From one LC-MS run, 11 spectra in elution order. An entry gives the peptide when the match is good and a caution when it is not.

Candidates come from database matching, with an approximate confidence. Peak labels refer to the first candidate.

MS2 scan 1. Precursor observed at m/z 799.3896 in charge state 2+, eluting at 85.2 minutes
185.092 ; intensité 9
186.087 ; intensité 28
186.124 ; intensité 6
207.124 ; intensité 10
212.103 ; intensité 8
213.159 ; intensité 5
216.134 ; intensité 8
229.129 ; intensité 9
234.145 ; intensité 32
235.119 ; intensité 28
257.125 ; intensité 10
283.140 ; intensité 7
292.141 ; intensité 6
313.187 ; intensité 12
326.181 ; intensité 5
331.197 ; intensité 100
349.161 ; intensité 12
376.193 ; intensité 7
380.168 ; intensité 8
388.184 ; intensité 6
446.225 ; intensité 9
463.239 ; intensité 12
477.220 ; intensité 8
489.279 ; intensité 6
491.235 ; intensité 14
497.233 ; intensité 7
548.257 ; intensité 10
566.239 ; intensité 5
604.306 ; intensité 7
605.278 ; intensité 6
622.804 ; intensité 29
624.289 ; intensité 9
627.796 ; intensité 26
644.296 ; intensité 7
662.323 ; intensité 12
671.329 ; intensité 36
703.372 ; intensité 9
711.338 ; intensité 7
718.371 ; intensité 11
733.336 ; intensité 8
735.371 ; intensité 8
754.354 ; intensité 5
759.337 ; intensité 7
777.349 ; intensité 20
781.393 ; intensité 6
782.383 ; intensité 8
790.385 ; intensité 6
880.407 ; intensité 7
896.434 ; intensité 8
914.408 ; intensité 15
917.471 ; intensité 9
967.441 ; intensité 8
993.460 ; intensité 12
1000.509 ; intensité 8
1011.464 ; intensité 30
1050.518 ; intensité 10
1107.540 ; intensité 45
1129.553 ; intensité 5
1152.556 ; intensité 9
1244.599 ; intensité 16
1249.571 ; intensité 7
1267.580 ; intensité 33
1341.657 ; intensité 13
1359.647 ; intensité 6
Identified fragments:
234.145 → y2 +SK
331.197 → y3 +P
446.225 → y4 +D
718.371 → y7 +SGK
1050.518 → y11
1107.540 → y12 +G
1244.599 → y13 +H
622.804 → y13²⁺
1341.657 → y14 +P
671.329 → y14²⁺
186.087 → b3 +GGA
257.125 → b4 +A
491.235 → b6 +PH
548.257 → b7 +G
605.278 → b8 +G
733.336 → b10 +GA
880.407 → b11 +F
967.441 → b12 +S
1152.556 → b14 +GK
1267.580 → b15 +D
216.134 → y2-H2O
313.187 → y3-H2O
662.323 → y14-H2O²⁺
1249.571 → b15-H2O
229.129 → a4
463.239 → a6
790.385 → parent-H2O²⁺
185.092 → internal PS
186.124 → internal GK
207.124 → internal PH-CO
235.119 → internal PH
292.141 → internal PHG
349.161 → internal PHGG
388.184 → internal SGKD
477.220 → internal PHGGGA
Proposed sequence: GGAAPHGGGAFSGKDPSK
P(correct): 99%

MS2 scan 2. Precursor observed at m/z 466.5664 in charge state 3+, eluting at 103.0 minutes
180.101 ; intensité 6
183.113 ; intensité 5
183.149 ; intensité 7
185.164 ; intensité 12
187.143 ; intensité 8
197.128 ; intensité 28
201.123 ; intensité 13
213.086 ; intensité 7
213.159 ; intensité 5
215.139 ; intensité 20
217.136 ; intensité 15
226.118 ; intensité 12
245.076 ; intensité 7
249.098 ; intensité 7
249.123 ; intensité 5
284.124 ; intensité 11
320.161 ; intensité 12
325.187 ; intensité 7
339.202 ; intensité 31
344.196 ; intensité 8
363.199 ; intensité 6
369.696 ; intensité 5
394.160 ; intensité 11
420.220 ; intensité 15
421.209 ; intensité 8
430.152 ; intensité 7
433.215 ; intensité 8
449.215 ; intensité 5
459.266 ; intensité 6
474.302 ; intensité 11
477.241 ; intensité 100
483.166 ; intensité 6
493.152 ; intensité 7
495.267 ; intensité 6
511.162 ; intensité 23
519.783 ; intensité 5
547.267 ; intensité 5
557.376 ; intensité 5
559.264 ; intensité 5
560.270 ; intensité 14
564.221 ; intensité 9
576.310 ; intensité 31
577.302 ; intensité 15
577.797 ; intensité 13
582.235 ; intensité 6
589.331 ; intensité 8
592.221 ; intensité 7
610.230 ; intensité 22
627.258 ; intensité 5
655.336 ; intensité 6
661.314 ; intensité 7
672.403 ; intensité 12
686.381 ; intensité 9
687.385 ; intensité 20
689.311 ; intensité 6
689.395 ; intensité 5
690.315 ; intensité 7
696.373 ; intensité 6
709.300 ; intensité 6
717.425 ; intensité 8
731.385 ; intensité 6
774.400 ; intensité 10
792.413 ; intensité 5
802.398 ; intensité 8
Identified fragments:
363.199 → y3 +STR
420.220 → y4 +G
477.241 → y5 +G
576.310 → y6 +V
689.395 → y7 +L
511.162 → b4
610.230 → b5 +V
709.300 → b6 +V
493.152 → b4-H2O
592.221 → b5-H2O
483.166 → a4
582.235 → a5
Proposed sequence: EIDEVVLVGGSTR plus an aluminium ion in place of three protons (+23.958 Da), site not determined
P(correct): 90%

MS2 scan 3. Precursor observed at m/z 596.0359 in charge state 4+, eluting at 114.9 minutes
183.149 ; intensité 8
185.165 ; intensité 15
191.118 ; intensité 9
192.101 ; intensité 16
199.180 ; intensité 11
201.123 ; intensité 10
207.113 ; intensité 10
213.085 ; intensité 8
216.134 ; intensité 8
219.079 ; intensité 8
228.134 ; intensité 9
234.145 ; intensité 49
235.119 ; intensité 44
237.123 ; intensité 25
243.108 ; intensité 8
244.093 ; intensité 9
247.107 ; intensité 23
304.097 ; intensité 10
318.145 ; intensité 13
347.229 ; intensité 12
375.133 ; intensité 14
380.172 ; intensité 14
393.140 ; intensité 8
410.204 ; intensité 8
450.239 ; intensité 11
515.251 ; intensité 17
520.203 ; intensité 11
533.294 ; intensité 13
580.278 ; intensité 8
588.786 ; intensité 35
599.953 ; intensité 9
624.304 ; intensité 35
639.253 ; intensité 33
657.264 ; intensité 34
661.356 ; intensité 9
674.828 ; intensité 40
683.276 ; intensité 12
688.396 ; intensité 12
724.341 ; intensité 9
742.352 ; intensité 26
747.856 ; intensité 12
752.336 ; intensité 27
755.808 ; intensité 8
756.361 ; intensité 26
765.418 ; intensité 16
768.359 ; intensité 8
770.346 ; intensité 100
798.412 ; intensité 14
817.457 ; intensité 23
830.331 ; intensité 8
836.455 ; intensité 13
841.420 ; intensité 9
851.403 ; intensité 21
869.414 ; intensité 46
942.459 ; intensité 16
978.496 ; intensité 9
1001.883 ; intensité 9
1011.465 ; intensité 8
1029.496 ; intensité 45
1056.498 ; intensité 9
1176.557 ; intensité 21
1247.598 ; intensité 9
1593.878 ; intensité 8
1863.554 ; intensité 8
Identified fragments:
234.145 → y2 +SK
347.229 → y3 +I
533.294 → y5 +DA
661.356 → y6 +Q
798.412 → y7 +H
942.459 → y9 +GS
1029.496 → y10 +S
515.251 → y10²⁺
1176.557 → y11 +F
588.786 → y11²⁺
1247.598 → y12 +A
624.304 → y12²⁺
674.828 → y13²⁺ +T
756.361 → y14²⁺ +Y
235.119 → b2 +HP
243.108 → b4²⁺ +YS
657.264 → b6 +GD
770.346 → b7 +L
869.414 → b8 +V
216.134 → y2-H2O
201.123 → y4-NH3²⁺
580.278 → y11-NH3²⁺
380.172 → b3-H2O
639.253 → b6-H2O
752.336 → b7-H2O
851.403 → b8-H2O
742.352 → a7
841.420 → a8
244.093 → internal QD
520.203 → internal PYSGD
Proposed sequence: HPYSGDLVYTAFSGSHQDAISK as its M+1 isotope
P(correct): 99%

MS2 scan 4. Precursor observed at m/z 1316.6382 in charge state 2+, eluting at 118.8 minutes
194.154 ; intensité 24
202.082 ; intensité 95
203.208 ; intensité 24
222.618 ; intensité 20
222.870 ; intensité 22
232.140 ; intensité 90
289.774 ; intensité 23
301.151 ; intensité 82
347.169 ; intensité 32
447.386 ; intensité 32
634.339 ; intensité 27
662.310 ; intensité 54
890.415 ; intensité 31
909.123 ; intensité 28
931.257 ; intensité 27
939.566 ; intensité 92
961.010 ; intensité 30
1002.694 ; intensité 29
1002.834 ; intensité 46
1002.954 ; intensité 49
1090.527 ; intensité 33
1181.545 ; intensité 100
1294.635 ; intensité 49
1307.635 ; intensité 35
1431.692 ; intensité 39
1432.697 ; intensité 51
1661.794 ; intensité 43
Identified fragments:
232.140 → y2 +GR
347.169 → y3 +D
662.310 → y6 +SLD
890.415 → y8 +EV
1181.545 → y11 +GAY
1294.635 → y12 +I
1431.692 → y13 +H
202.082 → b2 +SN
301.151 → b3 +V
1307.635 → parent-NH3²⁺
1432.697 → y13+i
Proposed sequence: SNVVAGESGGITQHIGAYEVSLDDGR as its M+1 isotope
P(correct): 90%

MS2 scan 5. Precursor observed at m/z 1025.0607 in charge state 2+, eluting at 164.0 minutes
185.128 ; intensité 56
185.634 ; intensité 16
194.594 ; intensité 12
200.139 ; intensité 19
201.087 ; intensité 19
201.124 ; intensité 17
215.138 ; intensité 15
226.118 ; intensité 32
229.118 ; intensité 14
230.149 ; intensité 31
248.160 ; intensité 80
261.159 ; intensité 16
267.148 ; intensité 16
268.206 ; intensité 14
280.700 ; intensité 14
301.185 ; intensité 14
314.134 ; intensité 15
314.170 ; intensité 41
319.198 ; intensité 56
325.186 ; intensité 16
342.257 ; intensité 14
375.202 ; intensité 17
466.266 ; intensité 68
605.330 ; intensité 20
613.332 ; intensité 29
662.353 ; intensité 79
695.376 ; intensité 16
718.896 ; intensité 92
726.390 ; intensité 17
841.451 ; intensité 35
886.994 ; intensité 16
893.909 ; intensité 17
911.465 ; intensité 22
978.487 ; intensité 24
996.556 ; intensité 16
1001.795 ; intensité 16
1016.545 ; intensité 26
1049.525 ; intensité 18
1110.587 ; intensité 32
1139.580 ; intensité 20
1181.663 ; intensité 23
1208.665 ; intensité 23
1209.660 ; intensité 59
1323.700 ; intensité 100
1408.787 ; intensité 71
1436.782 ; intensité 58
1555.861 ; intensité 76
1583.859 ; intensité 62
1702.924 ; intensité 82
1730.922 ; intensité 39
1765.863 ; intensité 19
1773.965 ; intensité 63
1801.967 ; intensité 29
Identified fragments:
248.160 → y2 +TK
319.198 → y3 +A
466.266 → y4 +F
613.332 → y5 +F
1208.665 → y11
185.128 → b2 +IA
314.170 → b3 +E
841.451 → b8
1110.587 → b11 +PTA
1209.660 → b12 +V
605.330 → b12²⁺
1323.700 → b13 +N
662.353 → b13²⁺
1436.782 → b14 +L
718.896 → b14²⁺
1583.859 → b15 +F
1730.922 → b16 +F
1801.967 → b17 +A
230.149 → y2-H2O
301.185 → y3-H2O
1181.663 → a12
1408.787 → a14
1555.861 → a15
1702.924 → a16
1773.965 → a17
1016.545 → parent-NH3²⁺
201.087 → internal AE
201.124 → internal EV-CO
229.118 → internal EV
261.159 → internal LF
375.202 → internal NLF
Proposed sequence: IAEVNASRPTAVNLFFATK
P(correct): 99%

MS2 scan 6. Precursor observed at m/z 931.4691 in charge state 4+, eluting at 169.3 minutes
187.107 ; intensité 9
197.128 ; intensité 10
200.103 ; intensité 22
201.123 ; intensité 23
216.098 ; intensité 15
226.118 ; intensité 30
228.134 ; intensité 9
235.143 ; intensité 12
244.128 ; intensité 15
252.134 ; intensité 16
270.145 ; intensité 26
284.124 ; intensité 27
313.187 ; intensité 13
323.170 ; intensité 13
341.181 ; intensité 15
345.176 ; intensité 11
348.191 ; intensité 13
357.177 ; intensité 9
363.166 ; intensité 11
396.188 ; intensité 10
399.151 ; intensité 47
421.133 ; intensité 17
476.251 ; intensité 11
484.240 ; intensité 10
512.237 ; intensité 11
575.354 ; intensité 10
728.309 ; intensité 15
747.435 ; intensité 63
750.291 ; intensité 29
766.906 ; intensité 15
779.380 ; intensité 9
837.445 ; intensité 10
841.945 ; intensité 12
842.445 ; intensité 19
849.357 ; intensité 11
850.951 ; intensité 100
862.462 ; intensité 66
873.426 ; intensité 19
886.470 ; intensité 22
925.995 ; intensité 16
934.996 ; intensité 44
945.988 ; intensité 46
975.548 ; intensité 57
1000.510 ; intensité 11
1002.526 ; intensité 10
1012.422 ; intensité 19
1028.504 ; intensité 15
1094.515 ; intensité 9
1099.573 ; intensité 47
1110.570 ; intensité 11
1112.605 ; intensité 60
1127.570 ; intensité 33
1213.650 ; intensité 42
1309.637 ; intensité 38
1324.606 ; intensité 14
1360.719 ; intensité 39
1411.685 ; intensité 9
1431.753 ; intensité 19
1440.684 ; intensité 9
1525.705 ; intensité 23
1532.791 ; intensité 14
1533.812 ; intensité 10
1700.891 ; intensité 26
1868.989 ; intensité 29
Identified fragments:
575.354 → y5
747.435 → y7 +AT
862.462 → y8 +D
975.548 → y9 +L
1112.605 → y10 +H
1213.650 → y11 +T
1360.719 → y12 +F
1431.753 → y13 +A
1532.791 → y14 +T
766.906 → y14²⁺
1700.891 → y16 +PA
850.951 → y16²⁺
886.470 → y17²⁺ +A
1868.989 → y18 +P
934.996 → y18²⁺
1099.573 → y21²⁺ +LTD
1309.637 → y25²⁺
873.426 → y25³⁺
244.128 → b3 +GSV
345.176 → b4 +T
1525.705 → b15
841.945 → y16-H2O²⁺
842.445 → y16-NH3²⁺
925.995 → y18-H2O²⁺
226.118 → b3-H2O
187.107 → internal SV
197.128 → internal VP
200.103 → internal QA
201.123 → internal VT
228.134 → internal VQ
252.134 → internal PAT-H2O
270.145 → internal PAT
284.124 → internal DPA
313.187 → internal QAI
341.181 → internal APAT
348.191 → internal AIY
421.133 → internal PAD(na)D
476.251 → internal QAIY
Proposed sequence: GSVTSVQAIYVPADDLTDPAPATAFTHLDATTVLSR + a sodium ion in place of a proton (+21.982 Da) (site open)
P(correct): 40%

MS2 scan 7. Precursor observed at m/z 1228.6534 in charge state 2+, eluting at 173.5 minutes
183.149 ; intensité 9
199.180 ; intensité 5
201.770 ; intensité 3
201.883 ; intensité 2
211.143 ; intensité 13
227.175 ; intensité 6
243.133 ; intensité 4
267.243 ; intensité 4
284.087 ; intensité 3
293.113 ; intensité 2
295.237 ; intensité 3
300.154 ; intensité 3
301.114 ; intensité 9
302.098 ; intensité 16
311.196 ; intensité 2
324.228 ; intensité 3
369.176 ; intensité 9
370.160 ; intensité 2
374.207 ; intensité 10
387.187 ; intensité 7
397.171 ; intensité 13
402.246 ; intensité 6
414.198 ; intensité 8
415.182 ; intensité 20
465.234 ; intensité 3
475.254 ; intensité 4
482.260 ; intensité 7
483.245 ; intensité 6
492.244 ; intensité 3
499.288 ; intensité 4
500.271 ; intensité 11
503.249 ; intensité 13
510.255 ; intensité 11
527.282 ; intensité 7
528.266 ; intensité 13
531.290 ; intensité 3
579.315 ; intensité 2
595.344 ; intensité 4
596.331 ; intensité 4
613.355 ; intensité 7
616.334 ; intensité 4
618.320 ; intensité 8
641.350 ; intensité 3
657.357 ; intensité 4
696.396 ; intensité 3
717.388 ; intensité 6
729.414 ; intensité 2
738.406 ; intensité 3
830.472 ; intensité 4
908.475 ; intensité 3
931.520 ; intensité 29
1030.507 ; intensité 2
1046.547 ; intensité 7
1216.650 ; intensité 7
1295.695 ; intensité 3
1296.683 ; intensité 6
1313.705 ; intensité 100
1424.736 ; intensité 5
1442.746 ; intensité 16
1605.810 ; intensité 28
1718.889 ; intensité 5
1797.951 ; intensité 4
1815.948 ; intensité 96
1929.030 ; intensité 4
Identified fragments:
402.246 → y3 +NLR
531.290 → y4 +E
618.320 → y5 +S
717.388 → y6 +V
830.472 → y7 +I
931.520 → y8 +T
1046.547 → y9 +D
1216.650 → y11 +GL
1313.705 → y12 +P
657.357 → y12²⁺
1442.746 → y13 +E
1605.810 → y14 +Y
1718.889 → y15 +I
1815.948 → y16 +P
908.475 → y16²⁺
1929.030 → y17 +I
227.175 → b2 +LL
528.266 → b5 +N(deam)GE
641.350 → b6 +I
738.406 → b7 +P
1295.695 → y12-H2O
1296.683 → y12-NH3
1424.736 → y13-H2O
1797.951 → y16-H2O
510.255 → b5-H2O
199.180 → a2
500.271 → a5
613.355 → a6
183.149 → internal IP-CO
211.143 → internal IP
243.133 → internal EI
284.087 → internal N(deam)GE-H2O
293.113 → internal YE
300.154 → internal GEI
302.098 → internal N(deam)GE
324.228 → internal IPI
374.207 → internal PIY
387.187 → internal GLDT
415.182 → internal LN(deam)GE
503.249 → internal PIYE
Proposed sequence: LLN(deam)GEIPIYEPGLDTIVSENLR
P(correct): 95%

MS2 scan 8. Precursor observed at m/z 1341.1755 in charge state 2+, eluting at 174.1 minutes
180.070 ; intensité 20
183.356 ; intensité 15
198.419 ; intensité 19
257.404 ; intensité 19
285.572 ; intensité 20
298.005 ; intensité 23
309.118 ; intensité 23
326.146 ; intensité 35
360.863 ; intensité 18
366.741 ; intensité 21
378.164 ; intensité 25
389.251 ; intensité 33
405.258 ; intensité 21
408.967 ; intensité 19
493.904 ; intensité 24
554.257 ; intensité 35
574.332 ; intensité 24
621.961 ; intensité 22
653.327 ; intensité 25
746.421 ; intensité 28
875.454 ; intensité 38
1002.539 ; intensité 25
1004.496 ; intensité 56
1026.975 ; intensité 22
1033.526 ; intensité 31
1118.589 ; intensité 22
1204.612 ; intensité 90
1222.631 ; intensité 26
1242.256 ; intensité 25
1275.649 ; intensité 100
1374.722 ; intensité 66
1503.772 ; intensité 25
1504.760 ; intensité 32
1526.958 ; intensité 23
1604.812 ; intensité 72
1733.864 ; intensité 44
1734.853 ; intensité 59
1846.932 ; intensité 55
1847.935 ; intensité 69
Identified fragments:
389.251 → y3 +LTR
746.421 → y7
875.454 → y8 +E
1004.496 → y9 +E
1204.612 → y11 +SI
1275.649 → y12 +A
1374.722 → y13 +V
1503.772 → y14 +E
1604.812 → y15 +T
1733.864 → y16 +E
1846.932 → y17 +L
326.146 → b4-H2O
554.257 → b6-H2O
653.327 → b7-H2O
378.164 → internal DVY
1734.853 → y16+i
1847.935 → y17+i
Proposed sequence: ANGTIDVYLETEVASIEESNGVLTR as its M+1 isotope
P(correct): 90%

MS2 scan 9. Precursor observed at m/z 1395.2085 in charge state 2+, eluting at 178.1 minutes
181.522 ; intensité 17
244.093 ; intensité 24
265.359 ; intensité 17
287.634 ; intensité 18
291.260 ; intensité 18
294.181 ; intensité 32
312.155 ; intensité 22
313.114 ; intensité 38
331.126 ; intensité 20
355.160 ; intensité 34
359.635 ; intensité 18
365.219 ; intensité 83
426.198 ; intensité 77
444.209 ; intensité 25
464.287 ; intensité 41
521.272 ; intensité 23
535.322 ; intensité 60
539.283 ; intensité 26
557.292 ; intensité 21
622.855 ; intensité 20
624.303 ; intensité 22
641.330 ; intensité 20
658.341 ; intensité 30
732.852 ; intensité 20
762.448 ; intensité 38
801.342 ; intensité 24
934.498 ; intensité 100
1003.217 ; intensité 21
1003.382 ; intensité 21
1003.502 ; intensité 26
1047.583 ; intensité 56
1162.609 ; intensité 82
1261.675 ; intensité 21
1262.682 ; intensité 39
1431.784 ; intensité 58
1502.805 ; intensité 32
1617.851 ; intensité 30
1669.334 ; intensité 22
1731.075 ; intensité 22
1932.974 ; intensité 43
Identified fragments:
294.181 → y2 +FK
365.219 → y3 +A
464.287 → y4 +V
535.322 → y5 +A
762.448 → y7 +NL
934.498 → y9 +GD
1047.583 → y10 +I
1162.609 → y11 +D
1261.675 → y12 +V
1431.784 → y14 +GL
1617.851 → y16 +N(deam)A
244.093 → b3 +DGA
331.126 → b4 +S
444.209 → b5 +L
557.292 → b6 +L
658.341 → b7 +T
313.114 → b4-H2O
426.198 → b5-H2O
539.283 → b6-H2O
Proposed sequence: DGASLLTQAGEEN(deam)AGLVDIGDNLAVAFK
P(correct): 60%
Close rivals: DGASLLTQAGEENAGLVDIGDNLAVAFK as its M+1 isotope (confidence 30%)

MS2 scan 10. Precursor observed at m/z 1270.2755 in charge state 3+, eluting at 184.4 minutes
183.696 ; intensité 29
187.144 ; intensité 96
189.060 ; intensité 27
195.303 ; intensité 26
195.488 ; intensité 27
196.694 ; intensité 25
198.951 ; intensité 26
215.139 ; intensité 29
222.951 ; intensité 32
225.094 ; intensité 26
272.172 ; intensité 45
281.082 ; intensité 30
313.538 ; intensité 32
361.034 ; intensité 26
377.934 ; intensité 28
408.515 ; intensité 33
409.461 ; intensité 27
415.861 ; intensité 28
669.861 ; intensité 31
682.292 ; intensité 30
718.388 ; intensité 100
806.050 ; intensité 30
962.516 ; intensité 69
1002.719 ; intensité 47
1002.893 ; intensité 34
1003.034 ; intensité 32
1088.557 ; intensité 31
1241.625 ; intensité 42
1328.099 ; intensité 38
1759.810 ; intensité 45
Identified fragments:
718.388 → y6
962.516 → y8 +IM
1759.810 → y14
215.139 → b2 +TL
187.144 → a2
Proposed sequence: TLPVPM(ox)MNVLNGGAHADNTVDFQEFMIMPIGFER as its M+1 isotope
P(correct): 25%
Close rivals: TLPVPMM(ox)NVLNGGAHADNTVDFQEFMIMPIGFER as its M+1 isotope (confidence 25%)

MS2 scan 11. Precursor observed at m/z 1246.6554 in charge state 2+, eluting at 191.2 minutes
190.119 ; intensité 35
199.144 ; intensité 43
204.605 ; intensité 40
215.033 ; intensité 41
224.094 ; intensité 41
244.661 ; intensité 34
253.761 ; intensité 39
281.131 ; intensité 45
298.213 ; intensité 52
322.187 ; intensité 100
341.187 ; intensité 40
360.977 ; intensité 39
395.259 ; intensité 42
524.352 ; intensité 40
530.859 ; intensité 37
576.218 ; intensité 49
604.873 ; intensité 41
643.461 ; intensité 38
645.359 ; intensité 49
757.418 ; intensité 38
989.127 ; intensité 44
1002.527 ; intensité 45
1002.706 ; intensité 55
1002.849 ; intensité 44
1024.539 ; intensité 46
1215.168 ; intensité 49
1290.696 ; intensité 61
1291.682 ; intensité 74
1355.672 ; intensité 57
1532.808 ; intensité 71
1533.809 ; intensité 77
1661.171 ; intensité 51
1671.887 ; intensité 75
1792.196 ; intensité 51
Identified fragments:
322.187 → y2 +FR
199.144 → b2 +VV
298.213 → b3 +V
645.359 → b6 +FEA
1024.539 → b9 +LHE
1532.808 → y14-CH4SO
1533.809 → y14-CH4SO+i
Proposed sequence: VVVFEALHELGGVLM(ox)YGIPEFR as its M+1 isotope
P(correct): 55%

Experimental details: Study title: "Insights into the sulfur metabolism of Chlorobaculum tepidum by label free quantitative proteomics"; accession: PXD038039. Organism: Chlorobaculum tepidum TLS. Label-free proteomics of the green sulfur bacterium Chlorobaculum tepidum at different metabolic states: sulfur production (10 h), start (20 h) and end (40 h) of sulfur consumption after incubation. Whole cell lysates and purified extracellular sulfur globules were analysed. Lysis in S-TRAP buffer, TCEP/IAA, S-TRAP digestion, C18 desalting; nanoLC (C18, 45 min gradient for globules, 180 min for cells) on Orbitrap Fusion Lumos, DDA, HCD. The sample: material: whole cell lysate; time: 20 hours post incubation. enzyme=trypsin. Fragmentation was carried out by HCD.